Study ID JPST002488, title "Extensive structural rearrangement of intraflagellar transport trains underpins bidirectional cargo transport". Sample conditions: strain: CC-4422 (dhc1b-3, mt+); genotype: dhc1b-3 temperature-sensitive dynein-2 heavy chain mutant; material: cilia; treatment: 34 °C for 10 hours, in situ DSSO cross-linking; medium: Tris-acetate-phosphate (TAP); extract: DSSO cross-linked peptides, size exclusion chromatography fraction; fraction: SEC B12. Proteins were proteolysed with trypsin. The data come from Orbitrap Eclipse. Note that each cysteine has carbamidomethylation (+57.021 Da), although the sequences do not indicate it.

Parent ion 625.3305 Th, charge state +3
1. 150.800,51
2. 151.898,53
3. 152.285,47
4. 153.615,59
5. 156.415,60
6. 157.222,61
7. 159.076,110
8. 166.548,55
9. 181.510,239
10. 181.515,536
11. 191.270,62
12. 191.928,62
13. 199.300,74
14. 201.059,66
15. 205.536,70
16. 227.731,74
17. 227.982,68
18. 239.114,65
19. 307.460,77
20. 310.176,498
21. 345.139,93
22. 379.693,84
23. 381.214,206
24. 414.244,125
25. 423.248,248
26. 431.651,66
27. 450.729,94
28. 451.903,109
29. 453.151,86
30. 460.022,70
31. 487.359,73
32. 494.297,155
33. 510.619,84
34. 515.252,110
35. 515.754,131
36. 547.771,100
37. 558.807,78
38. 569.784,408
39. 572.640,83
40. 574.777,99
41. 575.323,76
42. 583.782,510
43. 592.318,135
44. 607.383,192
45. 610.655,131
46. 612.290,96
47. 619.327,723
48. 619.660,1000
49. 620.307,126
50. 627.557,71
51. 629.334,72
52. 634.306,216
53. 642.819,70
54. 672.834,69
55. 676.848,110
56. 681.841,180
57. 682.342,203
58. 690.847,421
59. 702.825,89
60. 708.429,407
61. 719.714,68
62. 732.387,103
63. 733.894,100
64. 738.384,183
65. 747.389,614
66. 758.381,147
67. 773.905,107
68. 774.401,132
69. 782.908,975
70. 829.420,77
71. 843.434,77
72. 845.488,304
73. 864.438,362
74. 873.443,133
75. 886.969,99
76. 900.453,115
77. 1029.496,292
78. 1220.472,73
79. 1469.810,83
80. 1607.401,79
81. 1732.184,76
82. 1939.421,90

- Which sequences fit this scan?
  * TGADRKEAAEHTLLAYK, 99%

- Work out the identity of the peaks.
  310.176 y2 | 381.214 y3 | 494.297 y4 | 607.383 y5 | 708.429 y6 | 845.488 y7 | 423.248 y7(2+) | 558.807 y10(2+) | 572.640 y15(3+) | 886.969 y16(2+) | 159.076 b2 | 345.139 b4 | 629.334 b6 | 758.381 b7 | 379.693 b7(2+) | 829.420 b8 | 900.453 b9 | 450.729 b9(2+) | 1029.496 b10 | 515.252 b10(2+) | 583.782 b11(2+) | 634.306 b12(2+) | 690.847 b13(2+) | 747.389 b14(2+) | 782.908 b15(2+) | 864.438 b16(2+) | 414.244 y7-H2O(2+) | 574.777 b11-H2O(2+) | 681.841 b13-H2O(2+) | 738.384 b14-H2O(2+) | 773.905 b15-H2O(2+) | 774.401 b15-NH3(2+) | 619.327 parent-H2O(3+) | 619.660 parent-NH3(3+) | 239.114 internal HT | 515.754 b10(2+) isotope | 682.342 b13-H2O(2+) isotope